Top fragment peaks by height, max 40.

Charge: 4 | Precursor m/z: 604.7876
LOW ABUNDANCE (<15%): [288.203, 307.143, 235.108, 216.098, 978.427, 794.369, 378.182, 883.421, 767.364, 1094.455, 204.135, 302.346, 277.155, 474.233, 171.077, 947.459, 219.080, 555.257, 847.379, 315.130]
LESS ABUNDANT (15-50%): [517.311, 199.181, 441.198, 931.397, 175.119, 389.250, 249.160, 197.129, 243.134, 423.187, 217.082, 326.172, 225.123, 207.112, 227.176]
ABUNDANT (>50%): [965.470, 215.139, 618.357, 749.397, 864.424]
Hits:
- LLYAAGGNLHC[Carbamidomethyl]HPSAESSFAEGK (60%)
- none of these (40%)
Interpreted peaks: 199.181: a2 | 227.176: b2 | 978.427: y19++ | 204.135: y2 | 555.257: y11++

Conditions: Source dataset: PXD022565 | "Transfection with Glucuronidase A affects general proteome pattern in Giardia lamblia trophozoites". The sample is from Giardia duodenalis assemblage B. Conditions of this sample: strain: WBC6; material: trophozoites; genotype: wild type (untransfected); medium: modified TYI-S-33. Enzymatic digestion was performed using trypsin. Instrument used: Q Exactive HF. Fragmentation used: HCD.